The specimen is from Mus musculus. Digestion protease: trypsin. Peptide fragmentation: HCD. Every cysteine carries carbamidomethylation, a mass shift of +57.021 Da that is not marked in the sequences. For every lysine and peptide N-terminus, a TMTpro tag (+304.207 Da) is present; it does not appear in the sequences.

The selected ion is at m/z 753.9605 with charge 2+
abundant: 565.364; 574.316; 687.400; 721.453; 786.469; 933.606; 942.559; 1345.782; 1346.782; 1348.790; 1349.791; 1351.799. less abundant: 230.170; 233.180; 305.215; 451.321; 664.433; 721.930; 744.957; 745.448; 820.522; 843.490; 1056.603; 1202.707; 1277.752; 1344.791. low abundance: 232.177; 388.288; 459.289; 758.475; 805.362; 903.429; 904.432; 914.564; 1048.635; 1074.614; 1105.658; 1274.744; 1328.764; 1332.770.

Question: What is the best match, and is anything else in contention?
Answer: PGDLVGVNK - very high, 99%

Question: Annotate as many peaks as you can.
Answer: b3 = 574.316; y4 = 721.453; b5 = 786.469; y6 = 933.606; y2 = 565.364; b4 = 687.400; b7 = 942.559; y5 = 820.522; y1 = 451.321; b6 = 843.490; tag ion = 305.215; b8 = 1056.603; precursor-NH3²⁺ = 745.448; precursor-H2O²⁺ = 744.957; y3 = 664.433; a5 = 758.475; a7 = 914.564; b2 = 459.289; y8 = 1105.658; y7 = 1048.635

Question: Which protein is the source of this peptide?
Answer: 26S proteasome regulatory subunit 6A (Psmc3, O88685), residues 150 to 158.

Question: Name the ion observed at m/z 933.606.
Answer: For m/z 933.606, the assignment is y6: the last 6 residues (LVGVNK), charge 1+.

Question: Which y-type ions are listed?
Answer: y1, y2, y3, y4, y5, y6, y7 and y8.

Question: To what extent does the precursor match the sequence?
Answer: Calculation gives m/z 753.9604, hence an error of +0.1 ppm.